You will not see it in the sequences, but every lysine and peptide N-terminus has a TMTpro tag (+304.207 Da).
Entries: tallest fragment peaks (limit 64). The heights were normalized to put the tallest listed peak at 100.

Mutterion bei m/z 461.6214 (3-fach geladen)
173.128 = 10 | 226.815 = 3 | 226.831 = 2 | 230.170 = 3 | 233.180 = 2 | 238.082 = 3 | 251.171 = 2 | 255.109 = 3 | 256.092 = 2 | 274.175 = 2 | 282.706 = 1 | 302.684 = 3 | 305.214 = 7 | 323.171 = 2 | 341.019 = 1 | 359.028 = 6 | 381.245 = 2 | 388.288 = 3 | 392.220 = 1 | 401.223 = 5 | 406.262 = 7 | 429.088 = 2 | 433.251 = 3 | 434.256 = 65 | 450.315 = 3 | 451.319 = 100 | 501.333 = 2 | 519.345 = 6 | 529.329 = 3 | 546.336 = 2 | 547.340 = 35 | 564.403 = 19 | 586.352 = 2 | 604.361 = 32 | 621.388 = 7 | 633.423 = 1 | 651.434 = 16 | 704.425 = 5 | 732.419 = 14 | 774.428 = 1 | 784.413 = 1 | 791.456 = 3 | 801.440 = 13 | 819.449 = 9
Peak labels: 451.319 -> y1, 564.403 -> y2, 282.706 -> y2++, 651.434 -> y3, 434.256 -> b1, 547.340 -> b2, 604.361 -> b3, 732.419 -> b4, 819.449 -> b5, 633.423 -> y3-H2O, 381.245 -> y4-H2O++, 529.329 -> b2-H2O, 586.352 -> b3-H2O, 801.440 -> b5-H2O, 406.262 -> a1, 519.345 -> a2, 704.425 -> a4, 791.456 -> a5, 305.214 -> whole tag
Top hit: EIGQSIK
How sure: secure
Error: -0.2 ppm; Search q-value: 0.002; From protein: Small ribosomal subunit protein uS13 (rpsM, Q6MJ33); Observed mass: 1381.842 Da

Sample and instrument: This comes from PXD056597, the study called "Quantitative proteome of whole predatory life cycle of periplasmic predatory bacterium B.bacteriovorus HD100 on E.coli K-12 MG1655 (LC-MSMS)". Taxonomy: Bdellovibrio bacteriovorus HD100. Enzymatic digestion was performed using trypsin. Run on Orbitrap Fusion Lumos.